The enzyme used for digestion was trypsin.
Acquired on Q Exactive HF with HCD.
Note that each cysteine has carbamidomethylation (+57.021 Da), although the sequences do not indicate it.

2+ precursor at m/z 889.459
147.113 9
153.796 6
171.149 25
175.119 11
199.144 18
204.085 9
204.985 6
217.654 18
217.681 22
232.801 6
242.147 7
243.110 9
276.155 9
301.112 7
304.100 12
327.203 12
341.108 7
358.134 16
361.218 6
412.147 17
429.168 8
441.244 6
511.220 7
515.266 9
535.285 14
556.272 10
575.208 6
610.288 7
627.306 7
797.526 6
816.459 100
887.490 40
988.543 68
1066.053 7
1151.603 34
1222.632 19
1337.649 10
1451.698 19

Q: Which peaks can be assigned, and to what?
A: a2 (171.149), y1 (175.119), b2 (199.144), internal QN (243.110), internal NDA (301.112), b3 (327.203), internal QND (358.134), y3 (361.218), b4 (441.244), y5 (535.285), b5 (556.272), b6-NH3 (610.288), b6 (627.306), y8 (816.459), y9 (887.490), y10 (988.543), y11 (1151.603), y12 (1222.632), y13 (1337.649), y14 (1451.698)

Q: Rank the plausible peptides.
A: VVQNDAYTAPALSSSVR
Confidence in the match: confident